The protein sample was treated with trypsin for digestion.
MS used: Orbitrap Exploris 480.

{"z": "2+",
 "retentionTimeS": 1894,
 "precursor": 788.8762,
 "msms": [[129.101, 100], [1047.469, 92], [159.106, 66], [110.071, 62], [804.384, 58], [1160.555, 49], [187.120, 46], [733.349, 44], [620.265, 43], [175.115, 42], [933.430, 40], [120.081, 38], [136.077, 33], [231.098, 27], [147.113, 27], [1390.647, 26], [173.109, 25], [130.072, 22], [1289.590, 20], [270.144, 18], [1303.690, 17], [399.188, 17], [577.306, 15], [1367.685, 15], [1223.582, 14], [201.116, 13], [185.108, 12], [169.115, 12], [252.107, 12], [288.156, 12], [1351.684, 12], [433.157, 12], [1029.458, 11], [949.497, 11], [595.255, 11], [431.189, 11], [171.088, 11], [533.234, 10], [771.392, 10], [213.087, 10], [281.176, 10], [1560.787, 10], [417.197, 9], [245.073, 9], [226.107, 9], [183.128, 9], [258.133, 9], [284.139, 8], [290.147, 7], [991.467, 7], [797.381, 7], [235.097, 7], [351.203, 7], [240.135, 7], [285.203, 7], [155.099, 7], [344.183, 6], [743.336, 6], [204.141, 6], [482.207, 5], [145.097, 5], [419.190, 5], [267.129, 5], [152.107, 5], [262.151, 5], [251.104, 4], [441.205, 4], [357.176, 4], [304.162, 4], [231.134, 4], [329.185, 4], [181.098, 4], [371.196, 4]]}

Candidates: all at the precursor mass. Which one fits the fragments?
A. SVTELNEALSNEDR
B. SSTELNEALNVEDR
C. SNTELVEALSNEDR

Chosen: A (SVTELNEALSNEDR). Series b and y, matched ions: 13 for A, 2 for B and 7 for C.

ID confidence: confident, 99%
Peak labels:
ion	m/z
b3-H2O	270.144
b3	288.156
y2	290.147
int(TEL)	344.183
int(ELN)	357.176
b4-H2O	399.188
b4	417.197
y3	419.190
y4	533.234
y5	620.265
y6	733.349
y7	804.384
y8	933.430
y9-H2O	1029.458
y9	1047.469
y10	1160.555
y11	1289.590
y12	1390.647